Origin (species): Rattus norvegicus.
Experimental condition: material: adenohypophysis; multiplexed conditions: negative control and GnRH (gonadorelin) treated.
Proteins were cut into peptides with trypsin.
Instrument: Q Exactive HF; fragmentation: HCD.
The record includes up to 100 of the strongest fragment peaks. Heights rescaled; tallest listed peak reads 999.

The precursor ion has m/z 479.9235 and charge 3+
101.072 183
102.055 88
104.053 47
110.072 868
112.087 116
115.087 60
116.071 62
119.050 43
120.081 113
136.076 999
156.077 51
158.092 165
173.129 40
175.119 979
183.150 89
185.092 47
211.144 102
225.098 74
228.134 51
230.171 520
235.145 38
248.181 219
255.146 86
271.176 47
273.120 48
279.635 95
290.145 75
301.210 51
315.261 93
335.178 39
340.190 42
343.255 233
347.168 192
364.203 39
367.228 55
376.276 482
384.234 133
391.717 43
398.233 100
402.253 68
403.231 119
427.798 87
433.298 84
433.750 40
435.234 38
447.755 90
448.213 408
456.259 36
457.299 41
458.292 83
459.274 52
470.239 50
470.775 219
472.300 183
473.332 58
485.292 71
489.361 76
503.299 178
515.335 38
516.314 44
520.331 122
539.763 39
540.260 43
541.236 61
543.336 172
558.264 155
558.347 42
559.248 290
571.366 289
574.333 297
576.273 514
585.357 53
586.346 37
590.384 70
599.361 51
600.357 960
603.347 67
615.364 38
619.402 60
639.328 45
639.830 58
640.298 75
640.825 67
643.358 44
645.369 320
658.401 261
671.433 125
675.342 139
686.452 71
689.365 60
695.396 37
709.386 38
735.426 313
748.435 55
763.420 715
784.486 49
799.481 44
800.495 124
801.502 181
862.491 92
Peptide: [+229.1629]-IEAGYVQTGDR
Reliability: 99%
Mods: a TMT 6/10/11-plex tag on the N-terminus | Calculated monoisotopic mass: 1436.7462 Da | Error: +1.7 ppm | Intensity explained: 52% | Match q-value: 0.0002 | Protein's organism: Rattus norvegicus | Order taken from the database: none
Assigned peaks:
101.072 → imm. Q
102.055 → imm. E
112.087 → imm. R-17
136.076 → imm. Y
158.092 → y1-17
175.119 → y1
228.134 → int. VQ
230.171 → whole tag
273.120 → y2-17
279.635 → y5-18^2
290.145 → y2
315.261 → a1
343.255 → b1
347.168 → y3
448.213 → y4
472.300 → b2
515.335 → a3
543.336 → b3
558.264 → y5-18
559.248 → y5-17
576.273 → y5
600.357 → b4
675.342 → y6
735.426 → a5
763.420 → b5
862.491 → b6